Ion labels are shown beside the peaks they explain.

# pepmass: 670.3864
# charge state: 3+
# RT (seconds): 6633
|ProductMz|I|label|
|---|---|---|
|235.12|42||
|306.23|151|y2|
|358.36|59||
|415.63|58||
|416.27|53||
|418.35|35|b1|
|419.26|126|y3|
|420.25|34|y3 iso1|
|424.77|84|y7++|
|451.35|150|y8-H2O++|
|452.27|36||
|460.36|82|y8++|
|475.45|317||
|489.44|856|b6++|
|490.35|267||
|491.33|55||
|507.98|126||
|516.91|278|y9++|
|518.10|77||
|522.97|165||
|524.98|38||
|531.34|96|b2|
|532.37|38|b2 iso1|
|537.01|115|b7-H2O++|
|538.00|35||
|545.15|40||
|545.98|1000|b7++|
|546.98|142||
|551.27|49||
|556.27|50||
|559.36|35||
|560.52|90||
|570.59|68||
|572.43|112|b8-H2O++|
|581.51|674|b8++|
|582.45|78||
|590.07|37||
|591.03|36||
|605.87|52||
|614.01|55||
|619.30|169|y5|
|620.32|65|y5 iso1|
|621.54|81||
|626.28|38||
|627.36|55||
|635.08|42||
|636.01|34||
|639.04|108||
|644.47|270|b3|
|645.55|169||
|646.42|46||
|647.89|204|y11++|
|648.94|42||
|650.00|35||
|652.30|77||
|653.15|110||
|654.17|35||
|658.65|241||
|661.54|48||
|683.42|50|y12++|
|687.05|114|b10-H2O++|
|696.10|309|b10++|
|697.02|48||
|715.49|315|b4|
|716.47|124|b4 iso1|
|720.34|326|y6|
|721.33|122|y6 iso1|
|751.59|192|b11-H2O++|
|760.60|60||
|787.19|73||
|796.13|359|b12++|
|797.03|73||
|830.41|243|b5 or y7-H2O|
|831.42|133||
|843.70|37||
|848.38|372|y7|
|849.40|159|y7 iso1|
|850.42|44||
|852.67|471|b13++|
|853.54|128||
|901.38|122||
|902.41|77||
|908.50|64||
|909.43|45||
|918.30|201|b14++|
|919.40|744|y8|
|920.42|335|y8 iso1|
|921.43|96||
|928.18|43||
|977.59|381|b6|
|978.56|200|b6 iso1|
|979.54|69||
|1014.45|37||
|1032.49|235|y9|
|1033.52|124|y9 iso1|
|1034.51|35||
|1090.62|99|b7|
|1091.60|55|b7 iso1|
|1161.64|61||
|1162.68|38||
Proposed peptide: (+304.21)-ILLAN(+0.98)FLAQTEALMR
Est. probability: 98%
Lower-ranked matches: n/a
Modified residues: a TMTpro tag on the N-terminus and deamidation on N5; Error: +1.1 ppm; Explained intensity: 69%; Bonds covered: 12 of 14; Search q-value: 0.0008; Measured neutral mass: 2008.137 Da; Stretches of unproven order: N5-F6, E11-A12

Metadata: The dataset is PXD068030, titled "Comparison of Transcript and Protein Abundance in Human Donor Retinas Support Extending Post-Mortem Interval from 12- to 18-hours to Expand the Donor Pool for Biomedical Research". The sample was sourced from Homo sapiens. The sample: material: retina (macular punch inferior to fovea); mixed in multiplex: post-mortem interval 12 h and 18 h, 7 donors; fraction: high pH fraction 34% acetonitrile. Proteolysis: trypsin. The instrument was Orbitrap Eclipse, and the fragmentation method was CID. Fragment masses are of low resolution, good to about 0.5 m/z.